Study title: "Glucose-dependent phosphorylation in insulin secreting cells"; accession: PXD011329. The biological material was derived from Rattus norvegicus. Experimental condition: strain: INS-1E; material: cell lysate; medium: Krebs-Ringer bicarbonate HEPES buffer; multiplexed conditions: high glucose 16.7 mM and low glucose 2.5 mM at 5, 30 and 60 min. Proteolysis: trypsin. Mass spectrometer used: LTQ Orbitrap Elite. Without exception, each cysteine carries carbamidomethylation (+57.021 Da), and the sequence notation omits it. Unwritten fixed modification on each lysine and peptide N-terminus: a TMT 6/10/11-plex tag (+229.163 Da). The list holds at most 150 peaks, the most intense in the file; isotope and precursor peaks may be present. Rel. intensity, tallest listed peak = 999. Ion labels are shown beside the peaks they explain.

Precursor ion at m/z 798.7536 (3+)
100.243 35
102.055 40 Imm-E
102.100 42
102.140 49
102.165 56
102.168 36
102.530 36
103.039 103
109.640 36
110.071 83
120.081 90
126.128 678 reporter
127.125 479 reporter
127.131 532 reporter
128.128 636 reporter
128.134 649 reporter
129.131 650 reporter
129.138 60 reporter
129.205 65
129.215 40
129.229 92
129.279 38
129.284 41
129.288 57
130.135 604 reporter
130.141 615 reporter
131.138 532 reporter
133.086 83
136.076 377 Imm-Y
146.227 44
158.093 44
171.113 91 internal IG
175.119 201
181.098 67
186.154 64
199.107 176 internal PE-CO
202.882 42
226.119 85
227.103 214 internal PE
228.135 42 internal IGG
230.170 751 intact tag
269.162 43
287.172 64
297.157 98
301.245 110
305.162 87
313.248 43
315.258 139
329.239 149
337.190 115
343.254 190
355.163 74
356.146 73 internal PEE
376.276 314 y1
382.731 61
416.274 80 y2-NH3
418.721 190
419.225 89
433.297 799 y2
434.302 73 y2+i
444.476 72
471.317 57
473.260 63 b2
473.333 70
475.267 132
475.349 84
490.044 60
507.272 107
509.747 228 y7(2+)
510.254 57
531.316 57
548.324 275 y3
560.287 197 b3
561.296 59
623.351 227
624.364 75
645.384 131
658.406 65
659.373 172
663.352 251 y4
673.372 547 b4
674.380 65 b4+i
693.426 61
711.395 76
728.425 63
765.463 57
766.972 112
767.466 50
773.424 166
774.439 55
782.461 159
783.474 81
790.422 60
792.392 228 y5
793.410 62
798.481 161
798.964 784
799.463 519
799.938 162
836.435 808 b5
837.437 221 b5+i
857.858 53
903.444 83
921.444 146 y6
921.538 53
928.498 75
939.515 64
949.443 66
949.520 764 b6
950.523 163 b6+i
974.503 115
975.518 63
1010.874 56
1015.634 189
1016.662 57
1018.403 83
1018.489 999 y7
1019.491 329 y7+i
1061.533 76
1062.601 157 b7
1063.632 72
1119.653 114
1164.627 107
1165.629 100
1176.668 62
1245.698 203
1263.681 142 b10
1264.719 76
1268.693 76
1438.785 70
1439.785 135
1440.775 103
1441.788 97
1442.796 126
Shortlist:
#1 ENSIYLIGGSIPEEDDGK - high, 99%
PTMs: only the fixed ones | Chemical formula: C99[13C]8H170N22[15N]2O37 | Cleavages seen: 14 of 17 | Source protein: Omega-amidase NIT2 (Nit2, Q497B0) | Protein positions: 75-92 | Species: Rattus norvegicus | Order not fixed by the main ion series: E1-N2, G8-S10